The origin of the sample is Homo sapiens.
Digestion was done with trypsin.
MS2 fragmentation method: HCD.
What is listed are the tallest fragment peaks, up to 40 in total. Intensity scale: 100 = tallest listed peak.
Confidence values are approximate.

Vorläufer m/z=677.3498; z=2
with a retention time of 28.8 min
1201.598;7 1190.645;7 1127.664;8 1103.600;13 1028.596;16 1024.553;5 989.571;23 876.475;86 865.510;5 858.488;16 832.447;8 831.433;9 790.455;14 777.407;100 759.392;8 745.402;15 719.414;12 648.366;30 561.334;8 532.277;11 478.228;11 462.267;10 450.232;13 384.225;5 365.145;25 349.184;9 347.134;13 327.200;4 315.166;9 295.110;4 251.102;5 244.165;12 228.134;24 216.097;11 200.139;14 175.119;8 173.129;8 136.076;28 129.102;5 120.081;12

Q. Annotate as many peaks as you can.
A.
mz,ion
136.076,imm(Y)
175.119,y1+
200.139,NL-CO internal
228.134,NL internal
251.102,b2+
315.166,SNL internal
327.200,NLV internal
347.134,b3-H2O+
349.184,y3+
365.145,b3+
450.232,a4+
462.267,y4+
478.228,b4+
561.334,y5+
648.366,y6+
759.392,y7-H2O+
777.407,y7+
876.475,y8+
1103.600,y10+
1190.645,y11+

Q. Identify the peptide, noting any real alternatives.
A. YSNLVQ(deam)SVLSSR
P(correct): 99%
Close rivals: n/a